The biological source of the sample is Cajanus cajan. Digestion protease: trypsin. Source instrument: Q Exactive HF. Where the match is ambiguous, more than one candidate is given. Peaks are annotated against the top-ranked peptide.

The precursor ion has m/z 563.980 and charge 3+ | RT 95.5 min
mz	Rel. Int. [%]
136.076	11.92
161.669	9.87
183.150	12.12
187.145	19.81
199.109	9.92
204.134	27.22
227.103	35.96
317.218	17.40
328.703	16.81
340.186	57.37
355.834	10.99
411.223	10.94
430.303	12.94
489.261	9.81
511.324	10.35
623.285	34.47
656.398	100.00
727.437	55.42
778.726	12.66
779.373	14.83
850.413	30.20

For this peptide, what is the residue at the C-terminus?
K (lysine).

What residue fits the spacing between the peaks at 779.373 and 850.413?
Gap of 71.040 observed, consistent with residue mass 71.037 for alanine (A).

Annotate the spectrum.
y2 204.134
y3 317.218
y4 430.303
y6 656.398
y6^2 328.703
y7 727.437
b6 623.285
b8 779.373
b9 850.413
internal-PE-CO 199.109
internal-PE 227.103
internal-PEI 340.186
internal-IAPE 411.223
imm(Y) 136.076

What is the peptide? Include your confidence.
YAM(+15.99)LGAVGAIAPEILGK
How sure: high, 99%

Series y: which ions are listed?
y2, y3, y4, y6 and y7.

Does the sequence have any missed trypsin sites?
None present.

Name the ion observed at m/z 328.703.
The signal at m/z 328.703 is annotated y6^2: the last 6 residues (PEILGK), charge 2+.